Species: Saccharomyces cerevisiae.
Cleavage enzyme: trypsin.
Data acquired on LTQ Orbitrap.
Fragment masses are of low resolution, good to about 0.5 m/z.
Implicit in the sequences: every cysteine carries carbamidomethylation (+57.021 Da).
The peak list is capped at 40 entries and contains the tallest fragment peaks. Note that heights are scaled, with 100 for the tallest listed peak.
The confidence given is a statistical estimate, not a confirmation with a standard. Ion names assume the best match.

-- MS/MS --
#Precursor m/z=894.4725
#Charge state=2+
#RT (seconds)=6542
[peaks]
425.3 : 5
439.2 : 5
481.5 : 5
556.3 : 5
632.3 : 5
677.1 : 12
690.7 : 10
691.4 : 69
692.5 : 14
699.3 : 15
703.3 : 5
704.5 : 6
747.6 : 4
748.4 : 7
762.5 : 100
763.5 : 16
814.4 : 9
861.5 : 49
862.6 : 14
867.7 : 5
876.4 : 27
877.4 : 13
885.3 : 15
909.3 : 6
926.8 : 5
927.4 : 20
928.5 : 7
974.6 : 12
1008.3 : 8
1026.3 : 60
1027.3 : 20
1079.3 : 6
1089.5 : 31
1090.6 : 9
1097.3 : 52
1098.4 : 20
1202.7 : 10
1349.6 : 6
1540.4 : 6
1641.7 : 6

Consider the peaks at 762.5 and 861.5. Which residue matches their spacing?
Here the gap is 99.0, a match for valine (V) with its residue mass of 99.1.

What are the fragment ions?
762.5: y7 | 691.4: y6 | 1026.3: b8 | 1097.3: b9 | 861.5: y8 | 1089.5: y10 | 927.4: b7 | 1098.4: b9 13C | 1027.3: b8 13C | 763.5: y7 13C | 699.3: b5 | 885.3: parent-18^2 | 692.5: y6 13C | 862.6: y8 13C | 974.6: y9 | 1202.7: y11 | 814.4: b6 or y14^2 | 1090.6: y10 13C | 928.5: b7 13C | 1079.3: b9-18 | 909.3: b7-18 | 1349.6: y12 | 439.2: b3 | 481.5: y4

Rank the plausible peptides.
CDYFIDIVAPINLTK(+6)
Match confidence: almost certain
Alternatives: none in contention